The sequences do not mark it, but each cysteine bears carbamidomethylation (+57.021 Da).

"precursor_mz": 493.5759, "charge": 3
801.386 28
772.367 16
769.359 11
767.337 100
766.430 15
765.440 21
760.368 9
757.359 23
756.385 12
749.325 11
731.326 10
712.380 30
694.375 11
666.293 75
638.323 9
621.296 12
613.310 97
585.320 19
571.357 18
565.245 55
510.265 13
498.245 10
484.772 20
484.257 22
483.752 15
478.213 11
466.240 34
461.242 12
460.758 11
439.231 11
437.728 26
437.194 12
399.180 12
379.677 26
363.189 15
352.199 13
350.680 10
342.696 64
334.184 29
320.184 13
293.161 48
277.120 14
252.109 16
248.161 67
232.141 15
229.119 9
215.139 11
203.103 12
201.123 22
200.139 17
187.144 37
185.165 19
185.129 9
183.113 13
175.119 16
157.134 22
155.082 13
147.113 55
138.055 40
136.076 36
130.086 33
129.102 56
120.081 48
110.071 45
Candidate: TLHNFVTTSN[+0.9840]DTK (confidence 0.99)
Calculated monoisotopic mass: 1477.7049 Da; Mass error: +0.7 ppm; Share of listed intensity explained: 56%; Bond coverage: 11 of 12; Measured neutral mass: 1477.706 Da; Order not fixed by the main ion series: T1-L2
Fragment annotation:
| m/z | ion |
|---|---|
| 110.071 | immonium H |
| 120.081 | immonium F |
| 129.102 | y1-H2O |
| 130.086 | y1-NH3 |
| 147.113 | y1 |
| 183.113 | int(VT-H2O) |
| 187.144 | a2 |
| 201.123 | int(VT) |
| 203.103 | int(TT) |
| 215.139 | b2 |
| 248.161 | y2 |
| 252.109 | int(HN) |
| 334.184 | b3-H2O |
| 352.199 | b3 |
| 363.189 | y3 |
| 399.180 | int(HNF) |
| 466.240 | b4 |
| 478.213 | y4 |
| 498.245 | int(HNFV) |
| 565.245 | y5 |
| 613.310 | b5 |
| 666.293 | y6 |
| 694.375 | b6-H2O |
| 712.380 | b6 |
| 749.325 | y7-H2O |
| 767.337 | y7 |

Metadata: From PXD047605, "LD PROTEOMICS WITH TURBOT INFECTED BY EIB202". This one is from Scophthalmus maximus. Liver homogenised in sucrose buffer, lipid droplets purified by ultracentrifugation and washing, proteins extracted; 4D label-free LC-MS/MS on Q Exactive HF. Conditions of this sample: material: liver lipid droplets; time: 48 hours post-injection; treatment: PBS injection (control). Protein digestion was performed with trypsin. Peptides were fragmented with HCD and the spectra were recorded on Q Exactive HF.